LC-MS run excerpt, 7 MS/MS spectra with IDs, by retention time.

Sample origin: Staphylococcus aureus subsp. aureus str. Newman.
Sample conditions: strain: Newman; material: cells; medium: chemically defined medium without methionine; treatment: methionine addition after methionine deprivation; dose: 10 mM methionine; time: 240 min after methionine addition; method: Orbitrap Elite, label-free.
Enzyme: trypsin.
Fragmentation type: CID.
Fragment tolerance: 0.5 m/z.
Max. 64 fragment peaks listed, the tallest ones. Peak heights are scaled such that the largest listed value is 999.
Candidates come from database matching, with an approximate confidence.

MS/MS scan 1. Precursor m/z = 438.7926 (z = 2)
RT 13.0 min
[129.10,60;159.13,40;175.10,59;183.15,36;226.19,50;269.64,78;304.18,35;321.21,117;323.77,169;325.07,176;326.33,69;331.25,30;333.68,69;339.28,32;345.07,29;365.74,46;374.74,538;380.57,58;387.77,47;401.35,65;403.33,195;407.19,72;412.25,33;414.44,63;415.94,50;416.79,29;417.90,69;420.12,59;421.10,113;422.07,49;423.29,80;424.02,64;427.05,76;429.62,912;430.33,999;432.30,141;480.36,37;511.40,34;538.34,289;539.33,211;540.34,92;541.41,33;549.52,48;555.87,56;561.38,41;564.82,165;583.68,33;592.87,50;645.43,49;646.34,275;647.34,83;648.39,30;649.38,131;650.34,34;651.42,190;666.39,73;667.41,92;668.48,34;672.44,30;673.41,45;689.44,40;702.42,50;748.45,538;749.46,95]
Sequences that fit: {"KPIHLLR": "95%"}
Share of listed intensity explained: 38%
Backbone bonds with an ion: 5 of 6
Order not fixed by the main ion series: none
What each peak is: [(429.62, "precursor-H2O^2+"), (374.74, "y6^2+"), (748.45, "y6"), (538.34, "y4"), (651.42, "y5"), (321.21, "b3-H2O"), (749.46, "y6 M+1"), (401.35, "y3"), (175.10, "y1"), (226.19, "b2"), (702.42, "b6"), (339.28, "b3")]

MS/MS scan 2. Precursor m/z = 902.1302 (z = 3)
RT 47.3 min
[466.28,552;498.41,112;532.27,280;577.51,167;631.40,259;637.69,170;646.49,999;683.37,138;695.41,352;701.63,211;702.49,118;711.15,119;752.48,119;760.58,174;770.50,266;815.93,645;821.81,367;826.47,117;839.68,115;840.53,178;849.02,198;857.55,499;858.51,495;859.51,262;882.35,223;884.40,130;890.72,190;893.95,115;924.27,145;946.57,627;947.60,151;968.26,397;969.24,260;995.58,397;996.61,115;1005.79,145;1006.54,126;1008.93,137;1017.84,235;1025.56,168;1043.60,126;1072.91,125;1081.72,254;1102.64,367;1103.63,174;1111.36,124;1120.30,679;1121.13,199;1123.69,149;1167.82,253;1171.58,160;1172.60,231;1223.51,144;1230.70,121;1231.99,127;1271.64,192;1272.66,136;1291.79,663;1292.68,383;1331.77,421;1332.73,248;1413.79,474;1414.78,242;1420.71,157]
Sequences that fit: {"LEQGDKVTATQIEPAQHYTQPPPR": "99%"}
Share of listed intensity explained: 56%
Backbone bonds with an ion: 15 of 23
Order not fixed by the main ion series: L1-E2, G4-D5, T8-A9, P14-A15, T19-Q20, P21-R24
What each peak is: [(646.49, "y11^2+"), (1120.30, "b20^2+"), (1291.79, "y11"), (466.28, "y4"), (858.51, "y7"), (1413.79, "b13"), (995.58, "y8"), (968.26, "y17^2+"), (1292.68, "y11 M+1"), (821.81, "y22^3+"), (695.41, "y6"), (770.50, "b7"), (859.51, "y7 M+1"), (1081.72, "y19^2+"), (1167.82, "y21^2+"), (1414.78, "b13 M+1"), (1017.84, "y18^2+"), (882.35, "y15^2+"), (840.53, "y7-H2O"), (1025.56, "b10-H2O"), (1171.58, "b11"), (1420.71, "y12"), (1123.69, "y9"), (1005.79, "b18^2+"), (924.27, "b17^2+"), (1231.99, "y22^2+"), (1043.60, "b10"), (711.15, "y12^2+"), (752.48, "b7-H2O"), (996.61, "y8 M+1"), (498.41, "y8^2+")]

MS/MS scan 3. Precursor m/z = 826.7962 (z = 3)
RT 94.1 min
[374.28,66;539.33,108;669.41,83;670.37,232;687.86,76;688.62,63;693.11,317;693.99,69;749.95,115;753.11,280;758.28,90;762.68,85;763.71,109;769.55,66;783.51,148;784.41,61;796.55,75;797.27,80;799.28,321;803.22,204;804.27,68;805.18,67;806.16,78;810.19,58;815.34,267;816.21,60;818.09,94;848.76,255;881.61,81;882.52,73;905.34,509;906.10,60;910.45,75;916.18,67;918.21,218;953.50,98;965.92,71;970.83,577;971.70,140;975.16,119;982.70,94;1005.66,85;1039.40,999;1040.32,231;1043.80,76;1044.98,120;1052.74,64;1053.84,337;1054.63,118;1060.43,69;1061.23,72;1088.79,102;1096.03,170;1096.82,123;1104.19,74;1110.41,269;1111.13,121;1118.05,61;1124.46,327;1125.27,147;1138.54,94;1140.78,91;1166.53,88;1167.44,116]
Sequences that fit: {"AC[+57.0215]GIHMLVATQRPSVNVITGLIK": "99%"}
Share of listed intensity explained: 58%
Backbone bonds with an ion: 13 of 22
Order not fixed by the main ion series: A1-C2, T10-R12, S14-V17, I18-G20, I22-K23
What each peak is: [(1039.40, "y19^2+"), (970.83, "y18^2+"), (905.34, "y17^2+"), (1053.84, "b20^2+"), (1124.46, "y21^2+"), (799.28, "y15^2+"), (693.11, "y19^3+"), (753.11, "b14-H2O^2+"), (1110.41, "b21^2+"), (848.76, "y16^2+"), (670.37, "b6"), (918.21, "b17^2+"), (1096.03, "y20^2+"), (783.51, "b7"), (749.95, "y21^3+"), (763.71, "y14^2+"), (539.33, "b5"), (953.50, "b9"), (1140.78, "y11"), (1043.80, "y10"), (374.28, "a4"), (784.41, "b7 M+1")]

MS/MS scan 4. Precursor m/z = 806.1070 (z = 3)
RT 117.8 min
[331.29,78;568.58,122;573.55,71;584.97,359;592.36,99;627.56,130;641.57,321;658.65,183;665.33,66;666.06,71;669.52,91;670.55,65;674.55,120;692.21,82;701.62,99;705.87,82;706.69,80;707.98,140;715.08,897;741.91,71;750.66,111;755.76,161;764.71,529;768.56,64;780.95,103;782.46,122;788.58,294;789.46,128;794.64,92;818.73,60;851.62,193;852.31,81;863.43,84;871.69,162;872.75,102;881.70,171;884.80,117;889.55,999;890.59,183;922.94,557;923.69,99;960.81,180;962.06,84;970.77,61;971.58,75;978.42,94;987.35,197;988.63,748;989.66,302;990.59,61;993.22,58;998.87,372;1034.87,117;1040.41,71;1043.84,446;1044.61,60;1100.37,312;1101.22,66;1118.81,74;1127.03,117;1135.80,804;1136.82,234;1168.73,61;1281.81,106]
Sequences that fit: {"IGDRVQLVGDDLFVTNTEILAK": "99%"}
Share of listed intensity explained: 69%
Backbone bonds with an ion: 13 of 21
Order not fixed by the main ion series: I1-Q6, G9-D11, A21-K22
What each peak is: [(889.55, "y8"), (715.08, "b13^2+"), (1135.80, "y10 or b21^2+"), (988.63, "y9"), (922.94, "b17^2+"), (764.71, "b14^2+"), (1043.84, "b19^2+"), (584.97, "b11^2+"), (641.57, "b12^2+"), (1100.37, "b20^2+"), (989.66, "y9 M+1"), (788.58, "y7"), (987.35, "b18^2+"), (890.59, "y8 M+1"), (881.70, "b8"), (755.76, "b14-H2O^2+"), (789.46, "y7 M+1"), (568.58, "y10^2+"), (782.46, "b7"), (674.55, "y6"), (1034.87, "b19-H2O^2+"), (1281.81, "b12"), (669.52, "b6"), (331.29, "y3"), (971.58, "y9-NH3"), (1118.81, "y10-NH3"), (573.55, "y5"), (1168.73, "b11"), (970.77, "y9-H2O")]

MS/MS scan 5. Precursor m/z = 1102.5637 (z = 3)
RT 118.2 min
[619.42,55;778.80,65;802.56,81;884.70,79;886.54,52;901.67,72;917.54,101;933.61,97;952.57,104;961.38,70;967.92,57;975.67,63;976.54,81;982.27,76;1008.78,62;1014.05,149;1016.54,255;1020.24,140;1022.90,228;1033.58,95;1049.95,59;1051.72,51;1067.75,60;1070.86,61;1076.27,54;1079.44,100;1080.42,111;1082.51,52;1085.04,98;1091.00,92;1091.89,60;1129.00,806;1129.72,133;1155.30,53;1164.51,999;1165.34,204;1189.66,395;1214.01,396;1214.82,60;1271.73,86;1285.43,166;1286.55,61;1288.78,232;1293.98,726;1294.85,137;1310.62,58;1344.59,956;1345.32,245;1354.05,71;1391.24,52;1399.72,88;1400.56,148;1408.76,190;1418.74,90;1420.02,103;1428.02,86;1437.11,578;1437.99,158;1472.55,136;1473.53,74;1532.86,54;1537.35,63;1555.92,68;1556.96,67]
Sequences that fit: {"FTNAGQTC[+57.0215]VAPDYILVHESVKDDLITALSK": "90%"}
Share of listed intensity explained: 55%
Backbone bonds with an ion: 14 of 29
Order not fixed by the main ion series: F1-T2, G5-Q6, Y13-I14, L15-V16, E18-K21, D22-K30
What each peak is: [(1164.51, "y21^2+"), (1344.59, "y24^2+"), (1129.00, "y20^2+"), (1293.98, "y23^2+"), (1437.11, "y26^2+"), (1214.01, "y22^2+"), (1022.90, "y18^2+"), (1020.24, "y28^3+"), (1472.55, "y27^2+"), (1080.42, "y19^2+"), (1033.58, "b10-NH3"), (1418.74, "y13"), (1271.73, "y12-H2O"), (884.70, "y16^2+"), (961.38, "b9-H2O"), (1555.92, "y14"), (1556.96, "y14 M+1"), (975.67, "y9"), (619.42, "b6"), (1155.30, "y21-H2O^2+")]

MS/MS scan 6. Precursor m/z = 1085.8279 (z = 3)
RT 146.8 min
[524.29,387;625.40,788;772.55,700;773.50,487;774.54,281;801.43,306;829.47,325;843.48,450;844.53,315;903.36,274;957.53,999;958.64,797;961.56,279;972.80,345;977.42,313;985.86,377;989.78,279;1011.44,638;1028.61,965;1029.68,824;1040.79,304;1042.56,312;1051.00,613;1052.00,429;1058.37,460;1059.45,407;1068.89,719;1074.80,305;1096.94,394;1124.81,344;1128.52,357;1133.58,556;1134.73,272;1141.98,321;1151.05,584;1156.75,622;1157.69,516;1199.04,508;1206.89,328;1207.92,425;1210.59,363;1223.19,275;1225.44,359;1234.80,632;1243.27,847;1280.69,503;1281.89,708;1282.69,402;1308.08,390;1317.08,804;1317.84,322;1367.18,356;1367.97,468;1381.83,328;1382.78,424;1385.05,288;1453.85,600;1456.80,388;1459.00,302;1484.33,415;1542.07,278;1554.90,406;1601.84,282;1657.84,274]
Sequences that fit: {"LFEKEEEDLFTAFAEDNAQANAFTSFDR": "90%"}
Share of listed intensity explained: 27%
Backbone bonds with an ion: 11 of 27
Order not fixed by the main ion series: L1-L9, A12-E15, D16-A18, S25-R28
What each peak is: [(957.53, "y8"), (1028.61, "y9"), (625.40, "y5"), (772.55, "y6"), (1156.75, "y10"), (1133.58, "b9"), (1157.69, "y10 M+1"), (1280.69, "b10"), (843.48, "y7"), (1456.80, "y13"), (524.29, "y4"), (1381.83, "b11"), (844.53, "y7 M+1"), (1134.73, "b9 M+1")]

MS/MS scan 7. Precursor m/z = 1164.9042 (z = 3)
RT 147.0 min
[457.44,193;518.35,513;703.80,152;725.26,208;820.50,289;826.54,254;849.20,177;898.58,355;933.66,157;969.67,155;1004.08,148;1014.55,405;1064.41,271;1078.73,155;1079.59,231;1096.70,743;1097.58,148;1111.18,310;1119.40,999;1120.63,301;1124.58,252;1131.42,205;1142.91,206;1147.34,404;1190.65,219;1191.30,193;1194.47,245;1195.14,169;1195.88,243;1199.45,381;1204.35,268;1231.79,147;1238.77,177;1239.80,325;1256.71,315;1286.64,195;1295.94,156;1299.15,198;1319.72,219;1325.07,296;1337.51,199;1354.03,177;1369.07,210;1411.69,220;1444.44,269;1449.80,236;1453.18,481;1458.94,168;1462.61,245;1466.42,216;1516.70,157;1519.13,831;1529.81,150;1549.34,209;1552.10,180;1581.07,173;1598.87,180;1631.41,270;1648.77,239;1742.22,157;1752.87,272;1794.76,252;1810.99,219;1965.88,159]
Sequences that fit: {"FNC[+57.0215]PEFTSLC[+57.0215]PITGQPDFATIYISYIPNVK": "90%"}
Share of listed intensity explained: 35%
Backbone bonds with an ion: 9 of 29
Order not fixed by the main ion series: F1-T7, S8-C10, P11-Q15, P16-T20, S24-Y25, P27-K30
What each peak is: [(1119.40, "y20^2+"), (1519.13, "b26^2+"), (1096.70, "y9"), (1453.18, "b25-H2O^2+"), (1199.45, "y21^2+ or b21^2+"), (1256.71, "b10"), (820.50, "y7"), (1752.87, "b15"), (1462.61, "b25^2+"), (1079.59, "b9-NH3 or y9-NH3"), (1142.91, "b20^2+"), (1337.51, "b23^2+"), (1299.15, "y23^2+"), (457.44, "y4"), (933.66, "y8"), (1097.58, "y9 M+1")]